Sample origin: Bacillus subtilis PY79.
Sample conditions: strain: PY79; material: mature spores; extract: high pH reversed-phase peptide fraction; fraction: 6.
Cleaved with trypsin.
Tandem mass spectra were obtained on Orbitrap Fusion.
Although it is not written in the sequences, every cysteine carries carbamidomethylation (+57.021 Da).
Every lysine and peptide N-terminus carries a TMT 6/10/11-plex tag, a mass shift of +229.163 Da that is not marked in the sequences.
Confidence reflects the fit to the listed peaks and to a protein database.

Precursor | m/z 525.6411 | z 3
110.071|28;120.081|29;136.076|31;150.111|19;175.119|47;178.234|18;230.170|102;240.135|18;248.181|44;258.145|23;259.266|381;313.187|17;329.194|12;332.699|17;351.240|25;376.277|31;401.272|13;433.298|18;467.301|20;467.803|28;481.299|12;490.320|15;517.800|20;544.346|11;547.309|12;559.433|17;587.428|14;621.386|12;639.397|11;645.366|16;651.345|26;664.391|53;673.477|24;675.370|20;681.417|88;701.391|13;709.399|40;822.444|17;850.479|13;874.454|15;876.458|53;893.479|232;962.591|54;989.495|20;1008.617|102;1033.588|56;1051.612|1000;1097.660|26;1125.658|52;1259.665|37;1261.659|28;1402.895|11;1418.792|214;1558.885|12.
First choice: KNPYYYLR
Match probability: 0.90
Modifications: only the fixed ones
Molecular formula: C70[13C]8H117N15[15N]2O17
Theoretical neutral mass: 1573.9022 Da
Error: -0.5 ppm
Backbone bonds with an ion: 4 of 7
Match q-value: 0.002
Protein match: Fructose-1,6-bisphosphatase class 3 (fbp, Q45597)
Protein's organism: Bacillus subtilis
Precursor neutral mass: 1573.901 Da
Residues the ladder does not order: P3-Y4, Y5-L7
Annotated peaks:
136.076  Y immonium
175.119  y1
230.170  whole tag
351.240  b2^2
481.299  b4^2
559.433  a1
587.428  b1
673.477  a2
874.454  y6